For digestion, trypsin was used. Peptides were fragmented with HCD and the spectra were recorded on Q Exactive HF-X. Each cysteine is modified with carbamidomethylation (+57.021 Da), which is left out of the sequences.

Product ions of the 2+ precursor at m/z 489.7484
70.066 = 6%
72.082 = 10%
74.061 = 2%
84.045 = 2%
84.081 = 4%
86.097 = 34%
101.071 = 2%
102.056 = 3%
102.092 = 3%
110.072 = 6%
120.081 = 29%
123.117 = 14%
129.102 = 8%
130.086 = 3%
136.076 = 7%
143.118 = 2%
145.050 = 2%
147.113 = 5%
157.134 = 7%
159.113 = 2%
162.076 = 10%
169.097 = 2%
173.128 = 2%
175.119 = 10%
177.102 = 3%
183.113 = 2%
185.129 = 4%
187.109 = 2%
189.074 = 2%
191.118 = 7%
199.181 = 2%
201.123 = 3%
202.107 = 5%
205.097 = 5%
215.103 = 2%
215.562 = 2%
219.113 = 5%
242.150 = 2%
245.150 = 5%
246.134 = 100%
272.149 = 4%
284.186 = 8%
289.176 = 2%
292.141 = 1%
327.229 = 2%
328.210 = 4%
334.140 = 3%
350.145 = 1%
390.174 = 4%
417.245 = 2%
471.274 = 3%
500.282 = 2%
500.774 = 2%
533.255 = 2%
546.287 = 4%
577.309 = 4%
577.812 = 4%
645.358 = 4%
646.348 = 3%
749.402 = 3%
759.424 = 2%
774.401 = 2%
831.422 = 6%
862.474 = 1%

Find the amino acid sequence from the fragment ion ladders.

The neutral mass of the precursor (m/z 489.7484, 2+) is 977.482 Da.

y ladder, read from the C-terminal end, beginning with water plus a proton (19.018):
y1 175.119: +156.101 = R
y3 417.245: +242.126 = a gap consistent with E + L/I, or K + N
y4 546.287: +129.042 = E
y5 645.358: +99.071 = V
y6 774.401: +129.043 = E
y7 831.422: +57.021 = G
Remaining mass between the last y ion and MH+: 147.07 = F

Reading from the N-terminal end, the b series starts at a proton (1.007):
b2 205.097: +204.090 = a gap consistent with F + G
b3 334.140: +129.043 = E

Result: FGEVE<gap 242.126>R, incomplete where a mass is shown.

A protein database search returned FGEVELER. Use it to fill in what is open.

LE accounts for the 242.126 gap (calc. 242.127).
Peptide mass: 977.482 Da (calculated).

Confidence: 99%
Peaks accounted for: 86.10: imm L/I, 120.08: imm F, 72.08: imm V, 175.12: y1, 831.42: y7, 205.10: b2, 645.36: y5, 546.29: y4, 334.14: b3, 102.06: imm E, 177.10: a2, 84.05: imm E-H2O, 774.40: y6, 417.25: y3